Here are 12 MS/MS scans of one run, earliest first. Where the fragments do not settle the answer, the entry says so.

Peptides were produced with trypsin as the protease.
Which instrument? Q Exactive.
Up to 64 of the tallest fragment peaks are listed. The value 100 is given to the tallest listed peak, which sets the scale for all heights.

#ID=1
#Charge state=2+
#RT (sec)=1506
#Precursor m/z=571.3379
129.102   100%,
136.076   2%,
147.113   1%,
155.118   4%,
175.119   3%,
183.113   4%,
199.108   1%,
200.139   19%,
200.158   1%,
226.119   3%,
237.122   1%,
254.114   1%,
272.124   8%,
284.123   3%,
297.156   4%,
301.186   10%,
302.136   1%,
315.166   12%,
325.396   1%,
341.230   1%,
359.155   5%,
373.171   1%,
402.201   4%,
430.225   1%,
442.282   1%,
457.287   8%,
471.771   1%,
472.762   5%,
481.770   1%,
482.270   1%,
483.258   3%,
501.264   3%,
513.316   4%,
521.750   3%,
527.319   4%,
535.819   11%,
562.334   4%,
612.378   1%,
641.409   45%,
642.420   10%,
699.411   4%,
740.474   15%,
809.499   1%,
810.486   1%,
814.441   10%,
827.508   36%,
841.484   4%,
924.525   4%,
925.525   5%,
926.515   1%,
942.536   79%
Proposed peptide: AKDSVGIR[+14.0157]PGK [uncertain]
Marked peaks: 129.102 is y1-H2O; 942.536 is y9; 641.409 is y6; 827.508 is y8; 200.139 is b2; 740.474 is y7; 315.166 is b3; 535.819 is y10 2+; 301.186 is y3; 359.155 is int. DSVG; 924.525 is y9-H2O; 562.334 is p-H2O 2+; 841.484 is b8; 402.201 is b4; 183.113 is b2-NH3; 297.156 is b3-H2O; 483.258 is b5-H2O; 501.264 is b5; 284.123 is int. DSV-H2O; 341.230 is int. GIR[+14.0157]; 471.771 is y9 2+; 147.113 is y1; 810.486 is y8-NH3; 302.136 is int. DSV; 809.499 is y8-H2O

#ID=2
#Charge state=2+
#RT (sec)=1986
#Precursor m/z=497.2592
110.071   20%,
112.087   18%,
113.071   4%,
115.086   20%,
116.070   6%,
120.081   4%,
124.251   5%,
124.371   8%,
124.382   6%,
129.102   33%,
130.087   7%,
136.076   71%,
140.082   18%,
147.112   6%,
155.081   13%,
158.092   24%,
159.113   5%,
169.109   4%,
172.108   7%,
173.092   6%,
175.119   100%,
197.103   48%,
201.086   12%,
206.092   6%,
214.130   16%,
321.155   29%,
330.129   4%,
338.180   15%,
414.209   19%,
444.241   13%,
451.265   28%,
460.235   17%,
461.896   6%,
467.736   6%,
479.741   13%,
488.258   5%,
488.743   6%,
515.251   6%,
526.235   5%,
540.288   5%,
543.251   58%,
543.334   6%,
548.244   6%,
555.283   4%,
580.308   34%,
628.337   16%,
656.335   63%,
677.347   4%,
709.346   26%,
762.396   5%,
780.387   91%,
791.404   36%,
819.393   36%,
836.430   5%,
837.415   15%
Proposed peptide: no peptide assigned

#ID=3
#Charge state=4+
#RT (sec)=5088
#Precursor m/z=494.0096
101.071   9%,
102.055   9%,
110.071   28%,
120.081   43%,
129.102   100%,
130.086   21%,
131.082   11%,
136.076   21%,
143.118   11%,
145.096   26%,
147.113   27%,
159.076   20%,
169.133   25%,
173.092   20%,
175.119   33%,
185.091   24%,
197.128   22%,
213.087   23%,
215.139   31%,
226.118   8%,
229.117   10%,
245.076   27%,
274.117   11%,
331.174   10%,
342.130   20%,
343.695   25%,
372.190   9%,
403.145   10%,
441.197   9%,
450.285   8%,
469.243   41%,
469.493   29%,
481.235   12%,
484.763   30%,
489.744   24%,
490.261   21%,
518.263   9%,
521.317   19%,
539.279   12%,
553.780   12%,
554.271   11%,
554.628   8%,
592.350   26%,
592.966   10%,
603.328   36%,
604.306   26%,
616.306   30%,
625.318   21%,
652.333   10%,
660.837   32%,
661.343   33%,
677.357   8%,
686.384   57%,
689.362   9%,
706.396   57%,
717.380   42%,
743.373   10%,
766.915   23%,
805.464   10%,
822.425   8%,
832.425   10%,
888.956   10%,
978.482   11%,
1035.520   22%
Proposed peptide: VPDEVIDKVQE[+14.0157]ETSKSR [uncertain]; VPDEVIDKVQEETSK[+14.0157]SR [outside chance]; VPDEVIDKVQEE[+14.0157]TSKSR [outside chance]
Marked peaks (first sequence): 717.380 is y12 2+; 469.243 is y16 4+; 603.328 is y10 2+; 661.343 is y11 2+ M+1; 175.119 is y1; 660.837 is y11 2+; 469.493 is y16 4+ M+1; 169.133 is a2; 489.744 is y8 2+; 766.915 is y13 2+; 197.128 is b2; 625.318 is y16 3+; 342.130 is int. PDE; 481.235 is y8-NH3 2+; 539.279 is y9 2+; 978.482 is y8; 888.956 is y15 2+; 652.333 is y11-NH3 2+; 592.966 is y15 3+; 689.362 is y6-H2O; 441.197 is b4; 101.071 is Imm-Q; 102.055 is Imm-E; 822.425 is y14-H2O 2+; 554.628 is y14 3+

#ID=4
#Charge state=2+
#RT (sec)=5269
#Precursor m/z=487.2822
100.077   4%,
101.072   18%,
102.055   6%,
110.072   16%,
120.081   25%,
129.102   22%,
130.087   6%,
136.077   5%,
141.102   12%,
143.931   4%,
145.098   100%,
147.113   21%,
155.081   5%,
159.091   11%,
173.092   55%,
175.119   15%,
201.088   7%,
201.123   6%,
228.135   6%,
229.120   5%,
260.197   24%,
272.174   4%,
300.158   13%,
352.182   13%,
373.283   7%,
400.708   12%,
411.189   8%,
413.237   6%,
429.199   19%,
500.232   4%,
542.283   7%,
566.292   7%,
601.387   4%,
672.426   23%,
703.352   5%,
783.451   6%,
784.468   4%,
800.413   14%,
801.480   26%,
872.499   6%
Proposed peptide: not identified

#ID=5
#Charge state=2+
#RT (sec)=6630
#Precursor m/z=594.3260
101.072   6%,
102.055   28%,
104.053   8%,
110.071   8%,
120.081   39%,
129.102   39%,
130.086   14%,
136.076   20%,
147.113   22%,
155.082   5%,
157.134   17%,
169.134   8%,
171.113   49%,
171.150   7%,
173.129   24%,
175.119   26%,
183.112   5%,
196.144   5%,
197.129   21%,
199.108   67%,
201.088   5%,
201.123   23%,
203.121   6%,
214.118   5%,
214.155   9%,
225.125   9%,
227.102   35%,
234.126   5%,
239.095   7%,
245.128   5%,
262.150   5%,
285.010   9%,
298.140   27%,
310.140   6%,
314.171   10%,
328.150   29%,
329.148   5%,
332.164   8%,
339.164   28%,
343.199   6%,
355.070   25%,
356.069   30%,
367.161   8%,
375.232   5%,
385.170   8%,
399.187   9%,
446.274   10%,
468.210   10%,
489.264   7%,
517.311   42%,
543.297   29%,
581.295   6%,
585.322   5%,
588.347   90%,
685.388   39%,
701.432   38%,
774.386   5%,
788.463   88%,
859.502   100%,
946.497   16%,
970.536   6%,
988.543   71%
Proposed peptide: TPEASIAAALSR picked at isotope +1 [secure]
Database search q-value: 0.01
Marked peaks: 859.502 is y9; 588.347 is y6; 788.463 is y8; 988.543 is y10; 199.108 is b2; 171.113 is a2; 517.311 is y5; 701.432 is y7; 227.102 is int. PE; 543.297 is y11 2+; 328.150 is b3; 102.055 is Imm-E; 298.140 is int. PEA; 175.119 is y1; 173.129 is int. SI-CO; 201.123 is int. SI; 468.210 is b5-H2O; 446.274 is y4; 399.187 is b4; 385.170 is int. PEAS; 581.295 is b6-H2O; 970.536 is y10-H2O; 310.140 is b3-H2O; 343.199 is int. ASIA; 262.150 is y2; 183.112 is int. SI-H2O; 245.128 is y2-NH3; 201.088 is int. EA; 214.118 is int. AAA; 375.232 is y3

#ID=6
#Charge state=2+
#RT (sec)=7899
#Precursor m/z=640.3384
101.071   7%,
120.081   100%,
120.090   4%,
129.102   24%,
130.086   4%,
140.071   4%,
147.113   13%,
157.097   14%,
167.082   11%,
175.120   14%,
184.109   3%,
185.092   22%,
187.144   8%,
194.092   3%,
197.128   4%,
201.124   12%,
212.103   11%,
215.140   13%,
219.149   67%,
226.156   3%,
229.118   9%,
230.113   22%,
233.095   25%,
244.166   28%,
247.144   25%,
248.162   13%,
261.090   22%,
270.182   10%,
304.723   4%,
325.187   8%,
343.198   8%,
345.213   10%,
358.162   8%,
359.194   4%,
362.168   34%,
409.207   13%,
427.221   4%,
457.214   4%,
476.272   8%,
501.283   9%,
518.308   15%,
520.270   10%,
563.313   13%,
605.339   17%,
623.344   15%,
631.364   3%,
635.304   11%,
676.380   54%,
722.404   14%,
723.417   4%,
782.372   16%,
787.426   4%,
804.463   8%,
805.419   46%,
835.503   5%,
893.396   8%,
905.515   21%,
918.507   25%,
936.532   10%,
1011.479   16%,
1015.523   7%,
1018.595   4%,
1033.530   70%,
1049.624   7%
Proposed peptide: EMLTQIFATPK picked at isotope +1 [probable]
Marked peaks: 120.081 is Imm-F; 244.166 is y2; 233.095 is a2; 129.102 is y1-H2O; 261.090 is b2; 905.515 is y8; 147.113 is y1; 563.313 is y5; 345.213 is y3; 501.283 is y9-NH3 2+; 325.187 is int. LTQ-H2O; 804.463 is y7; 343.198 is int. LTQ; 101.071 is Imm-Q; 130.086 is y1-NH3; 1018.595 is y9; 787.426 is y7-NH3; 457.214 is b4-H2O; 226.156 is y2-H2O

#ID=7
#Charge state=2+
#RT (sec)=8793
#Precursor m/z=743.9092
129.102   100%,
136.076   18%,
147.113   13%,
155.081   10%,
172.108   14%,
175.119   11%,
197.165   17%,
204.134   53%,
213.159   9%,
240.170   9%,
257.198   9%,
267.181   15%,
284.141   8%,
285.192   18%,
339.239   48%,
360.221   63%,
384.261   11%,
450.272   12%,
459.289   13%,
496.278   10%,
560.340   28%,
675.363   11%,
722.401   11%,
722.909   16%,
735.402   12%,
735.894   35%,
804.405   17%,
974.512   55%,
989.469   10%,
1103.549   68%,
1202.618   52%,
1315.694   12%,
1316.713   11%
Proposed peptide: [+43.0058]-KLVEGIEDTVGVGK [probable]
Mass error: -0.0 ppm | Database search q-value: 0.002
Marked peaks: 129.102 is y1-H2O; 1103.549 is y11; 360.221 is y4; 974.512 is y10; 204.134 is y2; 1202.618 is y12; 560.340 is y6; 285.192 is b2; 804.405 is y8; 267.181 is b2-H2O; 172.108 is b1; 459.289 is y5; 147.113 is y1; 735.402 is p-NH3 2+; 1315.694 is y13; 675.363 is y7; 384.261 is b3; 496.278 is b4-NH3; 213.159 is int. LV; 257.198 is a2

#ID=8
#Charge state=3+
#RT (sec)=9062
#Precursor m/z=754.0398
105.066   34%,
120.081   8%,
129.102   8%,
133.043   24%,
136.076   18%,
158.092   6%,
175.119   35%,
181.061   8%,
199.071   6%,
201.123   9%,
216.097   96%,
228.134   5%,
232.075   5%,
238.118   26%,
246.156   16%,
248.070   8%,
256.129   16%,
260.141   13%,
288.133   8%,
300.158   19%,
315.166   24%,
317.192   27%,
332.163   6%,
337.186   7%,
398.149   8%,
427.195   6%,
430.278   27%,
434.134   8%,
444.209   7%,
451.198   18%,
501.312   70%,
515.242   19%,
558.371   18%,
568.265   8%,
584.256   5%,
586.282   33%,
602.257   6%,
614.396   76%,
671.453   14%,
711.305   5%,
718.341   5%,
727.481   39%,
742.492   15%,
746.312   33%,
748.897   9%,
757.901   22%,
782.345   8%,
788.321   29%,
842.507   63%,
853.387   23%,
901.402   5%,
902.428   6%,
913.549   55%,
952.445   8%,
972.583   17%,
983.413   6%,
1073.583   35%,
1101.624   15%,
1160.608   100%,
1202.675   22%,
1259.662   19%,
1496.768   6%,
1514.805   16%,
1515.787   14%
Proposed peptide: no peptide assigned

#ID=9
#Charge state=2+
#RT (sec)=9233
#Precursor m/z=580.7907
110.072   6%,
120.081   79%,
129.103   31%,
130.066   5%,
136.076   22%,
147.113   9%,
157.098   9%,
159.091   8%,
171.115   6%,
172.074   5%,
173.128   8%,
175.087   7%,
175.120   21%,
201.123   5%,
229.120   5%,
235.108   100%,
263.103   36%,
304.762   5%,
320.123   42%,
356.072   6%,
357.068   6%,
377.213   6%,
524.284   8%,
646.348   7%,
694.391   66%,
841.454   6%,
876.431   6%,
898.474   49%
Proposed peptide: DFGFIGFTSR[+14.0157] [uncertain]
Marked peaks: 235.108 is a2; 120.081 is Imm-F; 694.391 is y6; 898.474 is y8; 320.123 is b3; 263.103 is b2; 524.284 is y4; 841.454 is y7; 377.213 is y3

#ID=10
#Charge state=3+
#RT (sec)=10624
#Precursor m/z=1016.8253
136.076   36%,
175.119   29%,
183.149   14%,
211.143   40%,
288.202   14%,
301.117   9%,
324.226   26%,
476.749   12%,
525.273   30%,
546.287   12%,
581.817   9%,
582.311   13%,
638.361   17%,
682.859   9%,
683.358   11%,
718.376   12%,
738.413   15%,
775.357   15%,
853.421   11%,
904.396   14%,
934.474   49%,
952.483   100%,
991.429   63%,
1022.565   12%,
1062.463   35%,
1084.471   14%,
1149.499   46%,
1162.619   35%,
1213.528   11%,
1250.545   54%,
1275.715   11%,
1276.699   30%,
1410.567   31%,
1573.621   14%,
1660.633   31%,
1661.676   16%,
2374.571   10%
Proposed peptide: FGPHLAEAVPLLIN[+0.9840]YC[+57.0215]TSASENDEELR picked at isotope +2 [favoured]; FGPHLAEAVPLLINYC[+57.0215]TSASENDEELR picked at isotope +3 [outside chance]
Marked peaks (first sequence): 991.429 is y8; 1250.545 is y11; 1149.499 is y10; 136.076 is Imm-Y; 1062.463 is y9; 1410.567 is y12; 175.119 is y1; 324.226 is int. PLL; 775.357 is y6; 904.396 is y7; 288.202 is y2; 1573.621 is y13; 546.287 is y4

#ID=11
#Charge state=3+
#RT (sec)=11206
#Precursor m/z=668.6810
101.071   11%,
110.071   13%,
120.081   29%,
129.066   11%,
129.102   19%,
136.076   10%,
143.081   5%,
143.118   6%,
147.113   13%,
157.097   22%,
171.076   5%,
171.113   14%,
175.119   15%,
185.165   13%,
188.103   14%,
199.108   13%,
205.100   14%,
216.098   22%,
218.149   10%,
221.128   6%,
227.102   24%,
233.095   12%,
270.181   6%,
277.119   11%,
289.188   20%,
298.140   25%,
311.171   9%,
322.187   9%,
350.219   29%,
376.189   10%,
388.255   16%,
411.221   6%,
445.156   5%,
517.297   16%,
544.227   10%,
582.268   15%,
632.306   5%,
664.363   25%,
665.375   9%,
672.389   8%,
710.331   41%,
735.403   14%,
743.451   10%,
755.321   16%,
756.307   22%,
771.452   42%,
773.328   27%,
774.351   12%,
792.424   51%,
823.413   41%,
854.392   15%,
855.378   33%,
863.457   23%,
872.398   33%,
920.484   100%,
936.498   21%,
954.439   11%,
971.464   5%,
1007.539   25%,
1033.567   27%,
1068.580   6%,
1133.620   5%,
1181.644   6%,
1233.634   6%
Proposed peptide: NTVED[+14.0157]EAVVLGAGAFEVAAK [uncertain]; NTVEDE[+14.0157]AVVLGAGAFEVAAK [outside chance]; NTVE[+14.0157]DEAVVLGAGAFEVAAK [outside chance]
Marked peaks (first sequence): 920.484 is y10; 792.424 is y8; 855.378 is b8-NH3; 872.398 is b8; 120.081 is Imm-F; 773.328 is b7; 1033.567 is y11; 298.140 is b3-NH3; 664.363 is y6; 863.457 is y9; 756.307 is b7-NH3; 216.098 is b2; 936.498 is y19-H2O 2+; 289.188 is y3; 129.102 is y1-H2O; 517.297 is y5; 388.255 is y4; 755.321 is b7-H2O; 854.392 is b8-H2O; 735.403 is y7; 188.103 is a2; 171.113 is int. AV; 147.113 is y1; 101.071 is int. GA-CO; 954.439 is b9-NH3; 129.066 is int. GA; 277.119 is int. FE; 218.149 is y2; 376.189 is int. FEV; 270.181 is int. AVV; 143.118 is int. AV-CO; 143.081 is int. AA; 971.464 is b9

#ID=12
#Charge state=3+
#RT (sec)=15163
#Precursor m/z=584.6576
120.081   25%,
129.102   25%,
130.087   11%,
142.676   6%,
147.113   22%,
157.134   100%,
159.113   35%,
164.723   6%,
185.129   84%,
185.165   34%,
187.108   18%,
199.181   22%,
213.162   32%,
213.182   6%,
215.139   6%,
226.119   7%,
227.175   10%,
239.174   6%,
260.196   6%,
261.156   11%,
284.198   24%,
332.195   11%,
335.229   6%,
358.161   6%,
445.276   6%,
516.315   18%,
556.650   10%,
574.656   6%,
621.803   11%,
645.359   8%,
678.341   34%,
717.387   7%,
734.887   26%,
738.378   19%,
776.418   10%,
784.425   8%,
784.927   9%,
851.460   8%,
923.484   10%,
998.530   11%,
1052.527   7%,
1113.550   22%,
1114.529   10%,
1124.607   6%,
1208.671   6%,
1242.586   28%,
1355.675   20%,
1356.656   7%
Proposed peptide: ALVLLEDFLAEALANK with a sodium ion in place of a proton (+21.982 Da) (unlocalised) [probable]
Marked peaks: 157.134 is a2; 185.129 is b2; 678.341 is y12 2+; 185.165 is int. LV-CO; 213.162 is int. LV; 1242.586 is y11; 734.887 is y13 2+; 129.102 is y1-H2O; 120.081 is Imm-F; 284.198 is b3; 1113.550 is y10; 147.113 is y1; 199.181 is int. LL-CO; 1355.675 is y12; 738.378 is y7; 516.315 is y5; 332.195 is y3; 130.087 is y1-NH3; 621.803 is y11 2+; 261.156 is y2; 998.530 is y9; 227.175 is int. LL; 784.927 is y14 2+ M+1; 851.460 is y8; 784.425 is y14 2+; 358.161 is int. LED; 445.276 is y4